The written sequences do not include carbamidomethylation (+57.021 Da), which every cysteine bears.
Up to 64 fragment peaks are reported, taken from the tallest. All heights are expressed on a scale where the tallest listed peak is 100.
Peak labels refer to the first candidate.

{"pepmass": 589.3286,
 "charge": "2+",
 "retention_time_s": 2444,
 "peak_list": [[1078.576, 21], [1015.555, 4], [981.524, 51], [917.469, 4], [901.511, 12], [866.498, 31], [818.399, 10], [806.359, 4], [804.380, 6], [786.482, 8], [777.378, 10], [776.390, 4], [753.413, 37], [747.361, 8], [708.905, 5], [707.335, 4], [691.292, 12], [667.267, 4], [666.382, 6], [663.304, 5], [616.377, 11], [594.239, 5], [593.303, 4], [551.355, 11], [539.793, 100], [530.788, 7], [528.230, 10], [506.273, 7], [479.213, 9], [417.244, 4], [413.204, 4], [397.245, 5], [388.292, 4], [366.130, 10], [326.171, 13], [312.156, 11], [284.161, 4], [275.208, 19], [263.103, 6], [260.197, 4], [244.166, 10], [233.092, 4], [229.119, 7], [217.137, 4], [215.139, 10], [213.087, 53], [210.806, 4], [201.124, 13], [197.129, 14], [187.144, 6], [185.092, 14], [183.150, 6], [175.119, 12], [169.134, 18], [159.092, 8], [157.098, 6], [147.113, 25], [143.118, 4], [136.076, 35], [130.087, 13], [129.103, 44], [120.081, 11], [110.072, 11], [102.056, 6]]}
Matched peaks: 147.113 [y1 +K] | 275.208 [y2 +K] | 388.292 [y3 +I] | 551.355 [y4 +Y] | 666.382 [y5 +D] | 753.413 [y6 +S] | 866.498 [y7 +I] | 981.524 [y8 +D] | 1078.576 [y9 +P] | 539.793 [y9++] | 197.129 [b2 +VP] | 312.156 [b3 +D] | 129.103 [y1-H2O] | 130.087 [y1-NH3] | 530.788 [y9-H2O++] | 169.134 [a2] | 284.161 [a3] | 185.092 [int. PD-CO] | 201.124 [int. IS] | 213.087 [int. PD] | 229.119 [int. DI] | 326.171 [int. PDI] | 366.130 [int. SDY] | 413.204 [int. PDIS] | 479.213 [int. ISDY] | 528.230 [int. PDISD] | 691.292 [int. PDISDY] | 136.076 [immonium Y]
Peptide call: VPDISDYIKK
Posterior probability: 99%
Modifications: none; Theoretical neutral mass: 1176.6390 Da; Precursor error: +3.1 ppm; Share of listed intensity explained: 72%; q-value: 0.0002; From protein: Protein CutA homolog (LOC116297729, A0A6P8I2X6); Protein positions: 95-104; Neutral mass: 1176.643 Da; Stretches of unproven order: none

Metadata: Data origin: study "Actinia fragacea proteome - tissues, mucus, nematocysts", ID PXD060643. Sample: Actinia fragacea. Sample details: extract: SDT buffer protein extract, trypsin digest. The proteins had been digested by trypsin. The fragmentation method was HCD, and the measurements were made on Q Exactive HF.